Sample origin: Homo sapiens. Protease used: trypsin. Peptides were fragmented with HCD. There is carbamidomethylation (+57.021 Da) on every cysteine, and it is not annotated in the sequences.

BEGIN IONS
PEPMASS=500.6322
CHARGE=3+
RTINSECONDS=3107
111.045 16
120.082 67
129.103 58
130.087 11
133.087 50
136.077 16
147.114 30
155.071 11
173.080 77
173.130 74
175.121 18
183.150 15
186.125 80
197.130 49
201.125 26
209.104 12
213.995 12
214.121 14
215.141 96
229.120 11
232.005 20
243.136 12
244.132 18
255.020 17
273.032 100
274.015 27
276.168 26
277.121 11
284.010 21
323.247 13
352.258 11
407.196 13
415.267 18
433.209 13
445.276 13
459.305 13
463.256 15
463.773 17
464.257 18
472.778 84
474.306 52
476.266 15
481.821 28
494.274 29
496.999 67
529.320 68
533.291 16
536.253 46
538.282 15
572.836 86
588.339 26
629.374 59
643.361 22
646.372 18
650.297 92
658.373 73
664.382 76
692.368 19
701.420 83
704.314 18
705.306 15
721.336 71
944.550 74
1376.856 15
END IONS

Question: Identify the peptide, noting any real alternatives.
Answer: EILSLDKLEAQLK
Match confidence: 99%

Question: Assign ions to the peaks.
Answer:
129.103,y1-H2O
130.087,y1-NH3
147.114,y1
215.141,a2
243.136,b2
415.267,y7(2+)
463.773,y8-H2O(2+)
472.778,y8(2+)
529.320,y9(2+)
572.836,y10(2+)
588.339,y5
629.374,y11(2+)
701.420,y6
944.550,y8

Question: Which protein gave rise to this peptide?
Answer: Cyclin-G2 (CCNG2, Q16589), residues 178 to 190.

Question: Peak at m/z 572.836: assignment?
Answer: m/z: 572.836 | Ion: y10(2+) | Description: the last 10 residues (SLDKLEAQLK), charge 2+

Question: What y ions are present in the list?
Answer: y1, y5, y6, y7, y8, y9, y10 and y11.